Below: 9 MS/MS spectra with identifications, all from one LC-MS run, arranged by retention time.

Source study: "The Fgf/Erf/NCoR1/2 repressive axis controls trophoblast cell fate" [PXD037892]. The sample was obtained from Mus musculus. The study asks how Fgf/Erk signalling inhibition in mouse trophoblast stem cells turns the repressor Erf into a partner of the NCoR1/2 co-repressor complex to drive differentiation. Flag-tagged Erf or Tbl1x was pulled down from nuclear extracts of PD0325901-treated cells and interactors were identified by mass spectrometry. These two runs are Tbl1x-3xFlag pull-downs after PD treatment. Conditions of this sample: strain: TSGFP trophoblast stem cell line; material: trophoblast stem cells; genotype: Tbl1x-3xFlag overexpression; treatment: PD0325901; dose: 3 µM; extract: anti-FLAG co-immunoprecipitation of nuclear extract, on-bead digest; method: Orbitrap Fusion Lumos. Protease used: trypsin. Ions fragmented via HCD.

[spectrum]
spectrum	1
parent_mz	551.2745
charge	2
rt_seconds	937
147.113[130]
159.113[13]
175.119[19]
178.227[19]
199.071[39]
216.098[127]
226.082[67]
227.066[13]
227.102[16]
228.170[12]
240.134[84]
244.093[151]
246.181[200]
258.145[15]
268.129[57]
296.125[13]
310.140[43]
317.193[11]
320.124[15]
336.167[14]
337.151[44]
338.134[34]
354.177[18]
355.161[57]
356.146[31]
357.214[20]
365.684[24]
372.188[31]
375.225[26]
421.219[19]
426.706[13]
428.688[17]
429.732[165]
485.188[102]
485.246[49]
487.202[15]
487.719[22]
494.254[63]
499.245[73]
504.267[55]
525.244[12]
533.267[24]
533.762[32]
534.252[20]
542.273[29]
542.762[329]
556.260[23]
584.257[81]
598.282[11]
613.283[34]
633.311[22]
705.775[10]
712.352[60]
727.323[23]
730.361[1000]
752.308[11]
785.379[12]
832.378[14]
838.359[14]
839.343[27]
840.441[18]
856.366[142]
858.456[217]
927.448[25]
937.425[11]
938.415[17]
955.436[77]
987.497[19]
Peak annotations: y1 (147.11); a2 (216.10); b2-18 (226.08); b2-17 (227.07); internal-PE (227.10); y2-18 (228.17); internal-EK-18 (240.13); b2 (244.09); y2 (246.18); internal-EK (258.15); internal-PEE-18 (338.13); b3-18 (354.18); b3-17 (355.16); internal-PEE (356.15); y3-18 (357.21); y6^2 (365.68); b3 (372.19); y3 (375.23); y7-17^2 (421.22); b7^2 (428.69); y7^2 (429.73); internal-PEEE (485.19); y8-18^2 (485.25); internal-EEEV (487.20); y8^2 (494.25); y4 (504.27); prec-18^2 (542.27); prec-17^2 (542.76); internal-PEEEV (584.26); b5 (598.28); y5 (633.31); y6-18 (712.35); b6 (727.32); y6 (730.36); b7-18 (838.36); b7-17 (839.34); y7-18 (840.44); b7 (856.37); y7 (858.46); b8-18 (937.43); b8-17 (938.42); b8 (955.44); y8 (987.50)
Call: NEKPEEEVK (prob. 99%)
Protein's organism: Mus musculus
Observed mass: 1100.534 Da
Residues the ladder does not order: none

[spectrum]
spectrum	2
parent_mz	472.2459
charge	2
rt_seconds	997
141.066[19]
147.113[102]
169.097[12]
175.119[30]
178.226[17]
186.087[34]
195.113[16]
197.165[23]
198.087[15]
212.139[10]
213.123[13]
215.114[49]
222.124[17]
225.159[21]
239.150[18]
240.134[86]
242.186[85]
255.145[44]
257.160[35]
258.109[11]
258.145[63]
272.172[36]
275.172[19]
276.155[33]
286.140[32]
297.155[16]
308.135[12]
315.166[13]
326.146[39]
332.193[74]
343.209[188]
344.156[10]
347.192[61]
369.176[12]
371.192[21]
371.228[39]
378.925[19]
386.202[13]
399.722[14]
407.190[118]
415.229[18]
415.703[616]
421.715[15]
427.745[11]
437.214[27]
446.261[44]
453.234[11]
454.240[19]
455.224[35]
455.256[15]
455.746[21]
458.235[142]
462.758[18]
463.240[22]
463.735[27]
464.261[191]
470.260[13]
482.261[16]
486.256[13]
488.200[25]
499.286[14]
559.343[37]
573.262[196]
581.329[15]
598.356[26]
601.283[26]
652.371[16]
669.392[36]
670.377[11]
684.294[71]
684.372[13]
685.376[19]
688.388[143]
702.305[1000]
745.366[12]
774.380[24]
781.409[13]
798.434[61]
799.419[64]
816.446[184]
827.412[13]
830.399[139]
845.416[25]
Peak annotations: internal-AP (169.10); y1 (175.12); b2-17 (225.16); internal-KE-18 (240.13); b2 (242.19); y2-17 (255.15); internal-KE (258.15); y2 (272.17); y3 (343.21); b3 (371.23); y7-17^2 (407.19); y7^2 (415.70); y4 (458.24); prec-18^2 (463.24); prec-17^2 (463.74); b4 (486.26); internal-KEDD (488.20); y5 (573.26); b5 (601.28); y6-18 (684.29); y6 (702.31); y7 (830.40)
Call: IKEDDAPR (prob. 99%)
Protein's organism: Mus musculus
Observed mass: 942.477 Da
Residues the ladder does not order: none
Probably mixed in: KQEIVAEK [z=2] - y1 (147.11); b2 (257.16); y2 (276.16); y3 (347.19); b3 (386.20); y4 (446.26); b4 (499.29); y5 (559.34); b5 (598.36); b6 (669.39); y6 (688.39); b7 (798.43); y7 (816.45)

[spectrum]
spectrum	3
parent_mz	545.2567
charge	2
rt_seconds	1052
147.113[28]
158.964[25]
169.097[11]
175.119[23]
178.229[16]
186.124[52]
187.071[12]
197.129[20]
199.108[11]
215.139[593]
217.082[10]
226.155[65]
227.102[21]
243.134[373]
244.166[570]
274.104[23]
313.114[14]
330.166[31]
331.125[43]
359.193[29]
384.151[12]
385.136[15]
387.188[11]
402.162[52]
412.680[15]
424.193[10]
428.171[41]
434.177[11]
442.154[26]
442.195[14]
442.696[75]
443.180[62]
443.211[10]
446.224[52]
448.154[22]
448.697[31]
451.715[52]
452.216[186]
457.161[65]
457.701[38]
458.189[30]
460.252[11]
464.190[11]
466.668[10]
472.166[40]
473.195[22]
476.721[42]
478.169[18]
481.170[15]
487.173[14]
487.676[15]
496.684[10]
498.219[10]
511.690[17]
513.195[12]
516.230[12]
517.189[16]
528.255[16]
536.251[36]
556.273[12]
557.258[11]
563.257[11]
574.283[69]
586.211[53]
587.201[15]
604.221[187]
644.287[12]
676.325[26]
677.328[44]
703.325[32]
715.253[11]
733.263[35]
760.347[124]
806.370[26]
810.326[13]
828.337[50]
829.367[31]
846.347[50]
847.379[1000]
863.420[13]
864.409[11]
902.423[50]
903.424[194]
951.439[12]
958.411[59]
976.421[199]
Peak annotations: y1 (147.11); internal-GE (187.07); a2 (215.14); internal-ES (217.08); y2-18 (226.16); b2 (243.13); y2 (244.17); internal-ESG (274.10); internal-QSD-18 (313.11); b3 (330.17); internal-QSD (331.13); y3 (359.19); b4 (387.19); internal-SGEQ (402.16); y8^2 (424.19); y4 (446.22); b5-18 (498.22); b5 (516.23); prec-18^2 (536.25); y5-18 (556.27); y5-17 (557.26); y5 (574.28); b6 (644.29); y6 (703.33); y7 (760.35); b8-18 (828.34); y8-18 (829.37); b8 (846.35); y8 (847.38); y9-18 (958.41); y9 (976.42)
Call: LESGEQSDPK (prob. 99%)
Protein's organism: Mus musculus
Observed mass: 1088.499 Da
Residues the ladder does not order: none

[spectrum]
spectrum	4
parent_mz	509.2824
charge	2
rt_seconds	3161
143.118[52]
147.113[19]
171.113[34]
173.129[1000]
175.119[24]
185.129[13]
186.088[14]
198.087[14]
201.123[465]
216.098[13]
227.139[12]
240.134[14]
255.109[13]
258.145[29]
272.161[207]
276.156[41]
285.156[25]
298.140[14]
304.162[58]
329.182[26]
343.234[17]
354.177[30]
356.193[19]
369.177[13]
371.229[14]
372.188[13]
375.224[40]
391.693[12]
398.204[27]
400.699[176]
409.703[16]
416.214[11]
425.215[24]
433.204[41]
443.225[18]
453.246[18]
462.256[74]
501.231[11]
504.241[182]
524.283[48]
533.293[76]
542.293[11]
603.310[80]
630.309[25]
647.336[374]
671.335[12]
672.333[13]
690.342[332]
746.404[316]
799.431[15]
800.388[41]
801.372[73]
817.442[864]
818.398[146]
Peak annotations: internal-AV-28 (143.12); y1 (147.11); internal-AV (171.11); a2 (173.13); internal-LA (185.13); internal-NA (186.09); b2 (201.12); y2-18 (258.15); b3 (272.16); y2 (276.16); internal-AVN (285.16); a4 (343.23); internal-AVNA (356.19); b4 (371.23); internal-VNAS (372.19); y3 (375.22); y4 (462.26); y5 (533.29); y6-17 (630.31); y6 (647.34); y7 (746.40); y8-18 (799.43); y8 (817.44)
Call: SLAVNASVEK (prob. 99%)
Protein's organism: Mus musculus
Observed mass: 1016.550 Da
Residues the ladder does not order: S1-L2
Probably mixed in: SLQSVAEER [z=2] - y1 (175.12); y2 (304.16); b3 (329.18); b4 (416.21); y3 (433.20); y4 (504.24); y5 (603.31); y6 (690.34); y7 (818.40)

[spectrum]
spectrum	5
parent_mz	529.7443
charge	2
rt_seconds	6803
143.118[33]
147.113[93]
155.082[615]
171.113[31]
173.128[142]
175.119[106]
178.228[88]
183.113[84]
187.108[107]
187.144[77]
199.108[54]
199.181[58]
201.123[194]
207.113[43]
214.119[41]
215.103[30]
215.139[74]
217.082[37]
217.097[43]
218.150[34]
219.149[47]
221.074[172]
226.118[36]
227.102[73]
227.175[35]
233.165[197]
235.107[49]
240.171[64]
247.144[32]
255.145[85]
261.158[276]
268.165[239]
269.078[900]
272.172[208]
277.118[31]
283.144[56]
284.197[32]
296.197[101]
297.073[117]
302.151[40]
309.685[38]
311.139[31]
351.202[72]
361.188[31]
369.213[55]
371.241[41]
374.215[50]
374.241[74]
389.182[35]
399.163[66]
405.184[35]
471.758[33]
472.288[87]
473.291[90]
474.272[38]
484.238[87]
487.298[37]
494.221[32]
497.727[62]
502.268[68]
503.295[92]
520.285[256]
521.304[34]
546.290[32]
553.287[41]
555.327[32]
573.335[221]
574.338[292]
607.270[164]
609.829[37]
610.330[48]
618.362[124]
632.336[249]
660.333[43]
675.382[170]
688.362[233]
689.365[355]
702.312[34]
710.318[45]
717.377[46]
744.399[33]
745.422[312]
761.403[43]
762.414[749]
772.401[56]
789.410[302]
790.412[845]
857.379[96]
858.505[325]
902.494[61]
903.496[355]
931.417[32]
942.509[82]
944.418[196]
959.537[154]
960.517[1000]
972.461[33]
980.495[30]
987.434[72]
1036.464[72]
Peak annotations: y1 (147.11); y2 (261.16); a2 (269.08); b2 (297.07); y5^2 (309.69); y3 (374.24); y4 (521.30); y5 (618.36); y6 (675.38); y7-18 (744.40); y7 (762.41)
Call: C[Methylthio]FSGPFLNK (prob. 99%)
Protein's organism: Mus musculus
Observed mass: 1057.474 Da
Residues the ladder does not order: C1-F2
Probably mixed in: VTLLENLTR [z=2] - y1 (175.12); b2 (201.12); y4 (503.30); y5 (632.34); y6 (745.42); y7 (858.51)

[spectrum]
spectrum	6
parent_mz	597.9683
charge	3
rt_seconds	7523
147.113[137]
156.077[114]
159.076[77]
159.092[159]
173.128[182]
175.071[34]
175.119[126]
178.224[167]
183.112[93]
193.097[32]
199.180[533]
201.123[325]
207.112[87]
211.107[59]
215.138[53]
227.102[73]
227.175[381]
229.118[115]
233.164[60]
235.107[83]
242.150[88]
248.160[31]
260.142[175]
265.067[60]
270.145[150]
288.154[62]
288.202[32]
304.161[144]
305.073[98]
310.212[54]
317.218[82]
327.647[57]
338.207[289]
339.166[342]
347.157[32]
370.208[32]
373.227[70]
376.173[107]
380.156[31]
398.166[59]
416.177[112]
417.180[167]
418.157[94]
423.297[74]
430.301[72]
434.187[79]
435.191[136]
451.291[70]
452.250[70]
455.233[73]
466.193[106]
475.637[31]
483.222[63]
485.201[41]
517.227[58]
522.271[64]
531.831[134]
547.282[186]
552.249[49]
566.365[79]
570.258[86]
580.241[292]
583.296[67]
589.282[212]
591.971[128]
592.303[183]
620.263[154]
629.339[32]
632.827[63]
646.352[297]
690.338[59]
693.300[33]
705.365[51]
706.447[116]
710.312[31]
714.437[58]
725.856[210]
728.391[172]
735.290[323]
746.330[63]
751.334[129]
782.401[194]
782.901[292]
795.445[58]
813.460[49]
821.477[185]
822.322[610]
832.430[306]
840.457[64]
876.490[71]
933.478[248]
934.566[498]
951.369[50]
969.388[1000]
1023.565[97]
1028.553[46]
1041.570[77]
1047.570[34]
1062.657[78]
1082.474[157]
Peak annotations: y1 (147.11); imm(W) (159.09); b2 (175.07); y2 (248.16); b3-18 (270.15); b3 (288.15); y5 (547.28); y6 (646.35); b9 (746.33); y7 (832.43); y8 (933.48); y9-18 (1028.55)
Call: SSLAGSDGALTWVNNATK (prob. 99%)
Protein's organism: Mus musculus
Observed mass: 1790.883 Da
Residues the ladder does not order: A4-A9, N14-A16

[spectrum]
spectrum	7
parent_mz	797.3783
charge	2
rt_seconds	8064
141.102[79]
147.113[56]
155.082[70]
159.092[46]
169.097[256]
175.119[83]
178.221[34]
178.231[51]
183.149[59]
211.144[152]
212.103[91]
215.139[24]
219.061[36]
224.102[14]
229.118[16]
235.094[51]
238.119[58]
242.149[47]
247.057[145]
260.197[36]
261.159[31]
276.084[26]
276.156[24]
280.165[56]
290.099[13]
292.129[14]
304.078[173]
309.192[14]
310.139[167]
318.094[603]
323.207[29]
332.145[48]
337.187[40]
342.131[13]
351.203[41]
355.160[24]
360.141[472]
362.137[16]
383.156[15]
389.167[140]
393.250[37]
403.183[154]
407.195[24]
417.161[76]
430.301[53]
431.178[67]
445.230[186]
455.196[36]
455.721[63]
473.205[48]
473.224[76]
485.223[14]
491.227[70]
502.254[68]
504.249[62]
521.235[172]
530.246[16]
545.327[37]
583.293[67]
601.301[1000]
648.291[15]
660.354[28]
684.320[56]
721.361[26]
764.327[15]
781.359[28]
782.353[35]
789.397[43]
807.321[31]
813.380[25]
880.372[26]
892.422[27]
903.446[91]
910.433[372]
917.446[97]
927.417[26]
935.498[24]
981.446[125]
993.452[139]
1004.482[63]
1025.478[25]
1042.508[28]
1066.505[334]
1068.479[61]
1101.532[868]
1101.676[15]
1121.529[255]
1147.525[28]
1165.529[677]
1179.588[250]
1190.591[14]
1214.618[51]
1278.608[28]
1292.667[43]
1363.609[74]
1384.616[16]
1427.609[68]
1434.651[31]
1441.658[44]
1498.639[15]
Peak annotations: y1 (147.11); a2 (183.15); b2 (211.14); y2 (276.16); internal-PPD (310.14); a3 (332.15); b3-18 (342.13); b3 (360.14); y3 (407.20); a4 (445.23); internal-PPME (455.20); y8^2 (455.72); b4 (473.22); y4 (504.25); internal-PNPPD (521.24); y5-18 (583.29); y5 (601.30); b6 (684.32); y7 (813.38); y8-18 (892.42); y8 (910.43); b9 (993.45); y10 (1121.53)
Call: LPC[Methylthio]IPNPPDPPMEK (prob. 99%)
Protein's organism: Mus musculus
Observed mass: 1592.742 Da
Residues the ladder does not order: L1-P2, P5-N6, P8-D9

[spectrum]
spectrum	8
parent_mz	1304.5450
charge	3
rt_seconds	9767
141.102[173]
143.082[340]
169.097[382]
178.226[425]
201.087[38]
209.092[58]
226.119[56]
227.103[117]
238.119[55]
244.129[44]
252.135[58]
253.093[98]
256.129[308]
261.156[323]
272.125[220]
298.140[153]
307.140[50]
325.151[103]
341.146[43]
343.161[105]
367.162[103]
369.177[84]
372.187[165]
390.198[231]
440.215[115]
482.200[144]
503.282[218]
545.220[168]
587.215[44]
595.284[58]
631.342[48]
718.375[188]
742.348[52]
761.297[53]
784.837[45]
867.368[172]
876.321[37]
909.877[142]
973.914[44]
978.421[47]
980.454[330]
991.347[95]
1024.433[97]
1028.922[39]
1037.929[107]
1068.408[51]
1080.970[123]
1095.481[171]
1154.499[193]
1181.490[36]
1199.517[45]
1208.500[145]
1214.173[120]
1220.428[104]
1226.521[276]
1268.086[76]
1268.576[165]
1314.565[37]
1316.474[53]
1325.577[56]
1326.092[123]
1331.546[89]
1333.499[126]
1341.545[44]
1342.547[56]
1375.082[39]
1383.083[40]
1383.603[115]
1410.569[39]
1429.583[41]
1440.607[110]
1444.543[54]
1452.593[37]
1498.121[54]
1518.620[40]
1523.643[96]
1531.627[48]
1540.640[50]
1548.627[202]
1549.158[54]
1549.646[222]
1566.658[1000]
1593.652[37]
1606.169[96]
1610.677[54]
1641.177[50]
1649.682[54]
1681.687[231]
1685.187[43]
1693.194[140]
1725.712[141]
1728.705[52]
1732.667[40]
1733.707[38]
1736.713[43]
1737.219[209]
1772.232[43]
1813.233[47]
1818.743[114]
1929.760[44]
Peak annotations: internal-PA-28 (141.10); b2 (143.08); internal-PA (169.10); internal-AE (201.09); internal-EP-18 (209.09); internal-PQ (226.12); internal-EP (227.10); internal-PAS-18 (238.12); a3 (244.13); internal-HD (253.09); internal-PAS (256.13); y2 (261.16); b3 (272.13); internal-AEP (298.14); internal-DPQ (341.15); internal-DNL (343.16); b4 (369.18); y3-18 (372.19); y3 (390.20); b5 (440.22); internal-TQHD (482.20); y4 (503.28); internal-PASSSD (545.22); internal-PQDMD (587.22); y5 (631.34); y6 (718.38); y7 (867.37); y15^2 (909.88); y16^2 (973.91); y8 (980.45); y17^2 (1024.43); y18^2 (1080.97); y9 (1095.48); y19^2 (1154.50); y10-18 (1208.50); y32^3 (1214.17); y10 (1226.52); y22^2 (1325.58); y11 (1341.55); y11 13C (1342.55); y23^2 (1383.08); y24^2 (1440.61); y12-17 (1452.59); y25^2 (1498.12); y13-17 (1549.65); y13 (1566.66); y27^2 (1606.17); y28^2 (1649.68); y14 (1681.69); y29^2 (1693.19); y30^2 (1736.71); y31^2 (1772.23); y15 (1818.74); y16-17 (1929.76)
Call: AAEPASSSDTDDDDNLFLTQHDPQDMDLC[Methylthio]SQLENK (prob. 99%)
Protein's organism: Mus musculus
Observed mass: 3910.613 Da
Residues the ladder does not order: D9-T10, D14-L16, P23-Q24, N34-K35

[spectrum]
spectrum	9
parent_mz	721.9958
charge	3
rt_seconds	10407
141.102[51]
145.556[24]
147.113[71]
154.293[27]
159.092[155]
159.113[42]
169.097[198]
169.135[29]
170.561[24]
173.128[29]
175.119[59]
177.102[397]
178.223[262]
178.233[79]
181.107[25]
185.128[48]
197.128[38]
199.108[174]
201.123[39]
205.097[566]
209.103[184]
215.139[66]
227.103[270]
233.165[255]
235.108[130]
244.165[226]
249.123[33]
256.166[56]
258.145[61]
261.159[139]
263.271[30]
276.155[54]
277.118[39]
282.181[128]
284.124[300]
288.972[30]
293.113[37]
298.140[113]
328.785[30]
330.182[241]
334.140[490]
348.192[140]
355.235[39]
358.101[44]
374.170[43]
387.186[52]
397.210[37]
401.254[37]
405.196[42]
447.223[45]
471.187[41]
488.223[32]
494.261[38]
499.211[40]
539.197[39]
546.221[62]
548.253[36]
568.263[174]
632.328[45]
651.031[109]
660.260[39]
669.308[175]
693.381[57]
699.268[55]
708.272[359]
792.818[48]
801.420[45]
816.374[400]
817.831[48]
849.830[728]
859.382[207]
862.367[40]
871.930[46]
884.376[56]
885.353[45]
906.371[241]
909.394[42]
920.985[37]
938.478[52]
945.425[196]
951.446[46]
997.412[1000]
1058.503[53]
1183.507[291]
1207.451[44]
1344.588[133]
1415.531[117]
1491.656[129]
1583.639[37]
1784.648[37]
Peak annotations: y1 (147.11); a2 (177.10); b2 (205.10); y2-18 (258.15); y2 (276.16); b3 (334.14); internal-PEF (374.17); y3-18 (387.19); y3 (405.20); b4 (447.22); internal-PEFGD (546.22); y4 (568.26); internal-PEFGDN (660.26); y5 (669.31); y6 (816.37); y14^2 (859.38); y7 (945.43); y8 (1058.50); y11 (1344.59); y12 (1491.66)
Call: GFEIPEFGDNLEFTYEEK (prob. 99%)
Protein's organism: Mus musculus
Observed mass: 2162.966 Da
Residues the ladder does not order: G1-F2, P5-E6, G8-N10